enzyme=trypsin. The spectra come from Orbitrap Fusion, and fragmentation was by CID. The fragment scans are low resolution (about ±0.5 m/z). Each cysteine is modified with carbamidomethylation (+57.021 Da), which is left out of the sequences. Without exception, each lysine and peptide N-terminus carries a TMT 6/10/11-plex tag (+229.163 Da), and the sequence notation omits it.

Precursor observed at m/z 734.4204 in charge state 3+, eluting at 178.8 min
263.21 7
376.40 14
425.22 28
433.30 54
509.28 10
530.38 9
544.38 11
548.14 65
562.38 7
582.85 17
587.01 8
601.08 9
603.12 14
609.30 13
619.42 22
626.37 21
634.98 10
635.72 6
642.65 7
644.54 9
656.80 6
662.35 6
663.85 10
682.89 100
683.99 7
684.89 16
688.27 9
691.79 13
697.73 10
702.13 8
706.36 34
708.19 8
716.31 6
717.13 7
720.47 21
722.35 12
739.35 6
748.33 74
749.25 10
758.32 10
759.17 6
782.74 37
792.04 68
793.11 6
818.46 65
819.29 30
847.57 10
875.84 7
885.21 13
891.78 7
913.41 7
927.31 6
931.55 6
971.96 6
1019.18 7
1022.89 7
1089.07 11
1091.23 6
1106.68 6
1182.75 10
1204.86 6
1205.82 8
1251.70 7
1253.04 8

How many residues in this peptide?
16 residues.

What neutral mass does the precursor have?
With 1.00728 as the proton mass, (m/z − 1.00728) × 3 = 2200.239 Da.

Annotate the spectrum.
{"376.40": "y1+ +K", "433.30": "y2+ +G", "548.14": "y3+ +D", "619.42": "y4+ +A", "706.36": "y5+ +S", "684.89": "y11++", "847.57": "y14++ +LVL", "720.47": "b4+", "1182.75": "b8+", "691.79": "b10++ +SI", "748.33": "b11++ +L", "792.04": "b12++ +S", "885.21": "b14++ +AD", "913.41": "b15++ +G", "530.38": "y3-H2O+", "582.85": "b8-H2O++", "1251.70": "b9-H2O+", "682.89": "b10-H2O++", "739.35": "b11-H2O++", "818.46": "b13-H2O++"}

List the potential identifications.
YDLVLTTFSILSADGK
P(correct): 0.99